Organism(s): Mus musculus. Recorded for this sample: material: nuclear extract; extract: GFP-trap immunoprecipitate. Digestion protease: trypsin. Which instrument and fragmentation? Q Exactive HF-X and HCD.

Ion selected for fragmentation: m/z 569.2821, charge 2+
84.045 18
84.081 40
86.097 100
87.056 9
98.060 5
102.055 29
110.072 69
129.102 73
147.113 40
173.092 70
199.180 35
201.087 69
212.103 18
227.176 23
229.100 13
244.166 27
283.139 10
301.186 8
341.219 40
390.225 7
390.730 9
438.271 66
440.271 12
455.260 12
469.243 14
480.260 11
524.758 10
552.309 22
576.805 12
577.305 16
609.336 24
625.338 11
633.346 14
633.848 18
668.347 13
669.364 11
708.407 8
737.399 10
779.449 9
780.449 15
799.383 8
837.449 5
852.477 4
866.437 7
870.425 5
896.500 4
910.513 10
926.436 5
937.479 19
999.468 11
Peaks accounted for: y1 +K = 147.113; y3 +WF = 480.260; y5 +EK = 737.399; y6 +E = 866.437; y7 +A = 937.479; y7^2 = 469.243; b2 +AE = 201.087; y1-H2O = 129.102; y8-H2O^2 = 524.758; a2 = 173.092; imm(E-H2O) = 84.045; imm(K-NH3) = 84.081; imm(E) = 102.055
Putative peptide: AEAEEKWFK
ID confidence: high
Close rivals: -
Elemental formula: C53H76N12O16; Theoretical neutral mass: 1136.5502 Da; Backbone bonds with an ion: 5 of 8; Species: Mus musculus; Measured neutral mass: 1136.550 Da; Residues the ladder does not order: A1-E2, E5-K6, W7-F8
Apparently also in the isolation window: TRGPQAGMAEVGPPGPGK (3+, m/z 569.63): y3 = 301.186; y5 = 455.260; y7 = 609.336; b7 = 668.347; y8 = 708.407; b8 = 799.383; y9 = 837.449; b9 = 870.425; b10 = 999.468